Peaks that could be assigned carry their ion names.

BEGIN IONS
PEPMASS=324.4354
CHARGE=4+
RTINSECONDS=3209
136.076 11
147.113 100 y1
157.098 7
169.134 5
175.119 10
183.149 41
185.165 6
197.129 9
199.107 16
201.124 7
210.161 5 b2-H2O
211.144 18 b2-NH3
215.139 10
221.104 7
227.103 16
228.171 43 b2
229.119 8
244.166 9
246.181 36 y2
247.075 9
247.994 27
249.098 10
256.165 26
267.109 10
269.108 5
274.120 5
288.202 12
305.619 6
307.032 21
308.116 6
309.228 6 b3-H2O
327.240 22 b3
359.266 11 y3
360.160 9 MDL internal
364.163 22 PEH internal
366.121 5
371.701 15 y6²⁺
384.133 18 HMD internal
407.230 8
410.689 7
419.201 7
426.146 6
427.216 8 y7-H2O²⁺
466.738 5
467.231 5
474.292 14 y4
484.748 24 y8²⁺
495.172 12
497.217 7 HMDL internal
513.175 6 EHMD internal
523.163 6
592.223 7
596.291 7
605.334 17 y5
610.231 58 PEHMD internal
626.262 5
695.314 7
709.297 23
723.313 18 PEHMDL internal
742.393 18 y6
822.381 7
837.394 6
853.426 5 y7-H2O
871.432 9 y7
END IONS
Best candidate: VKVPEHMDLVK
Chance of being right: 99%
Formula: C58H99N15O16S; Theoretical neutral mass: 1293.7115 Da; Precursor error: +0.8 ppm; Matched intensity: 54%; Backbone bonds with an ion: 9 of 10; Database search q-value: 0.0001; Protein match: Ribosomal protein S19 (RpS19, Q5UAM3); Residues: 28-38; Taxon: Bombyx mori; Measured neutral mass: 1293.712 Da; Residues whose order the peaks leave open: V1-K2

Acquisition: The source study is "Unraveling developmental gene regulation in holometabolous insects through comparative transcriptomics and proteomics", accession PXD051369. Species of origin: Bombyx mori. The sample: material: whole animal; time: egg, freshly laid (white); stage: egg. Digestion protease: trypsin. Peptides were fragmented with HCD and the spectra were recorded on Orbitrap Exploris 480.